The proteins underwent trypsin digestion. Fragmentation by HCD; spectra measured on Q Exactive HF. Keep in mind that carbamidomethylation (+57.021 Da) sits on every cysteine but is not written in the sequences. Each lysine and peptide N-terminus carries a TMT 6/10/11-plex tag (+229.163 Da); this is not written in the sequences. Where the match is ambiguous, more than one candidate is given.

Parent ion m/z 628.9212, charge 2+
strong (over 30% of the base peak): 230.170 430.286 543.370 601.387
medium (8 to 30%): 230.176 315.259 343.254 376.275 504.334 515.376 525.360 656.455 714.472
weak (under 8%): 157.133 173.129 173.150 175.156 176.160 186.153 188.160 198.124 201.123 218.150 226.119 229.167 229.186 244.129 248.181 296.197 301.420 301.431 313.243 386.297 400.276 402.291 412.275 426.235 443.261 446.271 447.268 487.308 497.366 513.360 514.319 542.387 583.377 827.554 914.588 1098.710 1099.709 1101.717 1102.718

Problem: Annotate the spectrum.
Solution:
mz,ion
376.275,y1+ +K
504.334,y2+ +Q
601.387,y3+ +P
714.472,y4+ +L
827.554,y5+ +I
914.588,y6+ +S
343.254,b1+ +I
430.286,b2+ +S
543.370,b3+ +I
656.455,b4+ +L
487.308,y2-NH3+
583.377,y3-H2O+
412.275,b2-H2O+
525.360,b3-H2O+
315.259,a1+
402.291,a2+
515.376,a3+
173.129,int SI-CO
198.124,int PQ-CO
201.123,int SI
226.119,int PQ
230.170,whole tag

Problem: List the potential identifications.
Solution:
#1 ISILPQK	0.90